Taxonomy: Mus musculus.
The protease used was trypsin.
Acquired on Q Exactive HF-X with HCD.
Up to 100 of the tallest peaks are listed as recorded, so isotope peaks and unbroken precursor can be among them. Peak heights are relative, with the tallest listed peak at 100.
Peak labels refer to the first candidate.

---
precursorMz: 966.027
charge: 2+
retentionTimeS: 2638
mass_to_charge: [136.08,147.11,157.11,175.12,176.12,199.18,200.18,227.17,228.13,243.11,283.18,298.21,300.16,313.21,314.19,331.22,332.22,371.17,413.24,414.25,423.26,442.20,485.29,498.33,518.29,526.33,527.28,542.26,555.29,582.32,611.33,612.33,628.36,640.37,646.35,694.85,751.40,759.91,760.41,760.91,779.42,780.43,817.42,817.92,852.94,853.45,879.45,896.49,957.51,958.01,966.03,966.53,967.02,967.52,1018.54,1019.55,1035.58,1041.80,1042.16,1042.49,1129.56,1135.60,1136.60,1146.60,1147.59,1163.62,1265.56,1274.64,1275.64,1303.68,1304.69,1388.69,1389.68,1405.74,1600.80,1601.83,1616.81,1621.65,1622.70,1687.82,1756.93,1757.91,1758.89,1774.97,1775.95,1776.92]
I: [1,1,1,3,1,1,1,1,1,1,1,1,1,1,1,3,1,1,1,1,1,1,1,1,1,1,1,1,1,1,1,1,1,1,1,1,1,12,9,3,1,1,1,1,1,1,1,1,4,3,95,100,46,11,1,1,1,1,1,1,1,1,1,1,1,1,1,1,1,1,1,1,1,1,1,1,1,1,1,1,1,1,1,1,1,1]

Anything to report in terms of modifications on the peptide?
None to report.

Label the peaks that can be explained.
175.12 y1 +R; 331.22 y2 +R; 628.36 y5 +PAE; 1035.58 y10; 518.29 y10²⁺; 1163.62 y11 +Q; 582.32 y11²⁺; 646.35 y12²⁺ +Q; 1405.74 y13 +N; 759.91 y14²⁺ +L; 817.42 y15²⁺ +D; 852.94 y16²⁺ +A; 227.17 b2 +IL; 298.21 b3 +A; 413.24 b4 +D; 526.33 b5 +L; 640.37 b6 +N; 896.49 b8 +QQ; 1135.60 b11 +APA; 1303.68 b13 +PA; 1600.80 b16 +PAE; 1756.93 b17 +R; 157.11 y1-H2O; 313.21 y2-H2O; 314.19 y2-NH3; 611.33 y5-NH3; 779.42 y7-NH3; 1018.54 y10-NH3; 1146.60 y11-NH3; 1274.64 y12-NH3; 1388.69 y13-NH3; 694.85 y13-NH3²⁺; 1616.81 y15-NH3; 1687.82 y16-NH3; 751.40 b7-NH3; 879.45 b8-NH3; 199.18 a2; 498.33 a5; 957.51 parent-NH3²⁺; 966.03 parent²⁺; 228.13 internal LN; 243.11 internal NQ; 300.16 internal LAD; 371.17 internal NQQ; 442.20 internal NQQA; 176.12 y1 13C; 200.18 a2 13C; 332.22 y2 13C; 760.41 y14²⁺ 13C; 760.91 y14²⁺ 13C2; 780.43 y7-NH3 13C; 817.92 y15²⁺ 13C; 958.01 parent-NH3²⁺ 13C; 966.53 parent²⁺ 13C; 967.02 parent²⁺ 13C2; 1019.55 y10-NH3 13C; 1136.60 b11 13C; 1147.59 y11-NH3 13C; 1275.64 y12-NH3 13C; 1304.69 b13 13C

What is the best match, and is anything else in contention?
  ILADLNQQAPAPAPAERR: 99%

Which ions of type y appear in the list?
y1, y2, y5, y10, y11, y12, y13, y14, y15 and y16.

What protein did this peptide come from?
Krueppel-like factor 13 (Klf13, Q9JJZ6), residues 66 to 83.